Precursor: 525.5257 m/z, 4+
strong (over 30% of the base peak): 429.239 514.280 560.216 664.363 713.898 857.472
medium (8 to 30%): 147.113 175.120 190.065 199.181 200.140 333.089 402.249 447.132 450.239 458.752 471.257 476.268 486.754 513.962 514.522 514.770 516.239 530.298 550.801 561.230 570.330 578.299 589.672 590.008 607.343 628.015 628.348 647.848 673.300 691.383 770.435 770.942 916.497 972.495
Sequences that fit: {"(+57.02)-C(+57.02)DNLLVNLKDPSRPIC(+57.02)K": 0.80, "C(+57.02)D(+57.02)NLLVNLKDPSRPIC(+57.02)K": 0.10}
Peak annotations, taking the likeliest candidate: 147.113: y1, 190.065: a1, 333.089: b2, 429.239: y7++, 447.132: b3, 471.257: int. NLKD, 476.268: y12+++, 486.754: y8++, 513.962: y13+++, 550.801: y9++, 560.216: b4, 589.672: y15+++, 590.008: y15+++ M+1, 607.343: y10++, 628.015: y16+++, 628.348: y16+++ M+1, 664.363: y11++, 673.300: b5, 713.898: y12++, 770.435: y13++, 770.942: y13++ M+1, 857.472: y7, 972.495: y8

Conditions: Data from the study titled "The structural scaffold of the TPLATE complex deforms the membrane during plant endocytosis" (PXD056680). This sample is of Arabidopsis thaliana origin. Proteolytic enzyme: trypsin.